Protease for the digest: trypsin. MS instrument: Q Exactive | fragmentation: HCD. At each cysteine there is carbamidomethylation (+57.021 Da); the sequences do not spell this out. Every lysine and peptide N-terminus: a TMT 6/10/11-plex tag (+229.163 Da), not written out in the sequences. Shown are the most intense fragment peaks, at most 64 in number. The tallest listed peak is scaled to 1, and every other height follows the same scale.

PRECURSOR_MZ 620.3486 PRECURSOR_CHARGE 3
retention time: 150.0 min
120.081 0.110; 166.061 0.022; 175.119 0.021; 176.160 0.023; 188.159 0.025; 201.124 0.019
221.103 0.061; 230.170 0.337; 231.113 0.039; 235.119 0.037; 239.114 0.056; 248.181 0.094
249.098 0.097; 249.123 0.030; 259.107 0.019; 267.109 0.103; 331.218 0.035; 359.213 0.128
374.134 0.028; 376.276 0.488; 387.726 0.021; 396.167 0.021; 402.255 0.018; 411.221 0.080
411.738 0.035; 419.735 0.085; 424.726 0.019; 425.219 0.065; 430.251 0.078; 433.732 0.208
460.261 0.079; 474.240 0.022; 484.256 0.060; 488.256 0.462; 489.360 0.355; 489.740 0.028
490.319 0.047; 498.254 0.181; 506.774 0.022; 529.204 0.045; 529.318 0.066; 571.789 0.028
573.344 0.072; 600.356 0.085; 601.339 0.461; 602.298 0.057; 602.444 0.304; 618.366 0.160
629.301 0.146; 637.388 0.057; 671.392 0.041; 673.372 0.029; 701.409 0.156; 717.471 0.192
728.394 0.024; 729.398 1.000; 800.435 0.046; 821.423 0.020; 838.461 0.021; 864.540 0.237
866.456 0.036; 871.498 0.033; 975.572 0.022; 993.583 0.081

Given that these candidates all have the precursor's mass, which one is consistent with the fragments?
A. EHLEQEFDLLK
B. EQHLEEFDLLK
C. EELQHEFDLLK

Answer C: EELQHEFDLLK.

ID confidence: 0.99
Assignments:
120.081 imm. F
230.170 whole tag
239.114 int. HE-CO
249.098 int. HE-H2O
267.109 int. HE
331.218 a_1
359.213 b_1
376.276 y_1
424.726 b_5-H2O++
425.219 b_5-NH3++
433.732 b_5++
460.261 a_2
488.256 b_2
489.360 y_2
489.740 b_6-NH3++
498.254 b_6++
529.204 int. HEFD
571.789 b_7++
573.344 a_3
601.339 b_3
602.444 y_3
629.301 b_8++
717.471 y_4
729.398 b_4
838.461 a_5
864.540 y_5
866.456 b_5
975.572 y_6-H2O
993.583 y_6